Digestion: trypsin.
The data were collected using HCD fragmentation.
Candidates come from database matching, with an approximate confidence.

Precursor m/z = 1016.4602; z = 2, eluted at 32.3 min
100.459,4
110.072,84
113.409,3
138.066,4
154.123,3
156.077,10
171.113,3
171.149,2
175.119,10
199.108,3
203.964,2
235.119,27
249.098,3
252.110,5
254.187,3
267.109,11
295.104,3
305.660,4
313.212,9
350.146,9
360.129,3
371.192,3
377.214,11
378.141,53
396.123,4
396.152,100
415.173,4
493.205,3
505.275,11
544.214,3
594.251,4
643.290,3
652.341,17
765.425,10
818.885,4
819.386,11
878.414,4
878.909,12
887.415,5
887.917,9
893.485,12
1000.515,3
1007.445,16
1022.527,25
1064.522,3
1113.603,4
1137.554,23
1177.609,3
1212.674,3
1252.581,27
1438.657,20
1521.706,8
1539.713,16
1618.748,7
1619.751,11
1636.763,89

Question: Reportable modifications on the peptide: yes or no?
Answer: No, there is none to report.

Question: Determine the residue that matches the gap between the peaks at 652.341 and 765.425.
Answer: Gap: 113.084 | Match: leucine or isoleucine (L/I) | Residue mass: 113.084

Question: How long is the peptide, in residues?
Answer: A total of 16 residues.

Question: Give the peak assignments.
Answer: {"y1 +R": 175.119, "y3 +TT": 377.214, "y4 +Q": 505.275, "y5 +F": 652.341, "y6 +L": 765.425, "y7 +Q": 893.485, "y8 +E": 1022.527, "y9 +D": 1137.554, "y10 +D": 1252.581, "y11 +W": 1438.657, "y12 +T": 1539.713, "y13 +P": 1636.763, "y13++": 818.885, "y14++ +H": 887.415, "b3 +EEH": 396.152, "b4 +P": 493.205, "b5 +T": 594.251, "y12-H2O": 1521.706, "y13-H2O": 1618.748, "y14-H2O++": 878.414, "b3-H2O": 378.141, "parent-H2O++": 1007.445, "int(PT-CO)": 171.113, "int(PT)": 199.108, "int(HP)": 235.119, "int(EH-H2O)": 249.098, "int(EH)": 267.109, "int(EQL)": 371.192, "immonium H": 110.072, "y14++ isotope": 887.917, "y13-H2O isotope": 1619.751}

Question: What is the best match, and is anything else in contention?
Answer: EEHPTWDDEQLFQTTR (firm)

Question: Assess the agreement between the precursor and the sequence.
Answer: The calculated m/z comes out at 1016.4558, for an error of +4.4 ppm.

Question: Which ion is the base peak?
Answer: Ion b3 is the peak at m/z 396.152: the first 3 residues (EEH), charge 1+.

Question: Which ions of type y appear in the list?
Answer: y1, y3, y4, y5, y6, y7, y8, y9, y10, y11, y12, y13 and y14.